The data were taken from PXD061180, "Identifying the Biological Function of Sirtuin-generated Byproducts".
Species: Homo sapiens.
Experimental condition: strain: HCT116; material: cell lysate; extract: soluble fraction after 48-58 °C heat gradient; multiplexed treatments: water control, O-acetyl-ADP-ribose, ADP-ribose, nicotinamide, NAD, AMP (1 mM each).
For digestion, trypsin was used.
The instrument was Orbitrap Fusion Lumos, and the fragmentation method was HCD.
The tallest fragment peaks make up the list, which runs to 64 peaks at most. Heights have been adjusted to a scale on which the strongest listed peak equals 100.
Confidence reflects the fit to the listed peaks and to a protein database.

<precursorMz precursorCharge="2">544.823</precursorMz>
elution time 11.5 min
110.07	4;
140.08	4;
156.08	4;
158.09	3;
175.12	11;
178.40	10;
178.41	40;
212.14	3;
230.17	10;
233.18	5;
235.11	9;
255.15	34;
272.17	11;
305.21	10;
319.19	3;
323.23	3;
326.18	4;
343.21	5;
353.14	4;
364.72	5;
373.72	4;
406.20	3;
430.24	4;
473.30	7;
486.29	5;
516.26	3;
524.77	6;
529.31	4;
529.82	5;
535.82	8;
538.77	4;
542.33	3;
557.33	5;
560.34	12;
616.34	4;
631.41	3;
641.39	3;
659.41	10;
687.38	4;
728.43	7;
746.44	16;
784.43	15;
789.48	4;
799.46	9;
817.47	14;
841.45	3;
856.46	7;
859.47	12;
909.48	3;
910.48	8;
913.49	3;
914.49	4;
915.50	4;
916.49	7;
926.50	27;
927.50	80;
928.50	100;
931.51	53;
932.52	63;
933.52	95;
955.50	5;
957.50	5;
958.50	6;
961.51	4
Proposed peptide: [TMTpro]-PASVSAPR
Posterior probability: 0.99
Mods: a TMTpro tag on the N-terminus
Explained intensity: 23%
Bond coverage: 7 of 7
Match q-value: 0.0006
Protein: General transcription factor IIF subunit 2 (GTF2F2, P13984)
Species: Homo sapiens
What each peak is: 175.12 [y1], 272.17 [y2], 343.21 [y3], 430.24 [y4], 529.31 [y5], 616.34 [y6], 687.38 [y7], 473.30 [b2], 560.34 [b3], 659.41 [b4], 746.44 [b5], 817.47 [b6], 158.09 [y1-NH3], 255.15 [y2-NH3], 326.18 [y3-NH3], 542.33 [b3-H2O], 641.39 [b4-H2O], 728.43 [b5-H2O], 799.46 [b6-H2O], 631.41 [a4], 789.48 [a6], 535.82 [prec-H2O^2+], 305.21 [tag ion]